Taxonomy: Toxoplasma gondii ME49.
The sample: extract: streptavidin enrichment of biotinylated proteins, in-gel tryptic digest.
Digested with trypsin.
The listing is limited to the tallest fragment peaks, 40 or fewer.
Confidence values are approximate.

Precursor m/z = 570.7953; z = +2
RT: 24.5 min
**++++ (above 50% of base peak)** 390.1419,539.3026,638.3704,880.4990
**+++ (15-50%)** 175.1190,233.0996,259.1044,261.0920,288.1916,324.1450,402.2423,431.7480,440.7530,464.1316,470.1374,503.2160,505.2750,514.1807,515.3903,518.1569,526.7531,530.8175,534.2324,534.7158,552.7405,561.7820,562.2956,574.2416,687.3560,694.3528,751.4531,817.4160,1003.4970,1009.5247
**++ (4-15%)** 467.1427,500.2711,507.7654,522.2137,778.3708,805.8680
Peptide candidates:
#1 MEELVHNIR (near certain)
Chemical formula: C48H81N15O15S
Theoretical neutral mass: 1139.5757 Da
Precursor error: +0.3 ppm
Share of listed intensity explained: 49%
Cleavages seen: 7 of 8
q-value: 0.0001
Precursor neutral mass: 1139.576 Da
Fragment annotation: 175.1190 (y1), 233.0996 (a2), 261.0920 (b2), 402.2423 (y3), 431.7480 (y7-18^2+), 440.7530 (y7^2+), 503.2160 (b4), 505.2750 (y8^2+), 539.3026 (y4), 561.7820 (parent-18^2+), 638.3704 (y5), 751.4531 (y6), 880.4990 (y7)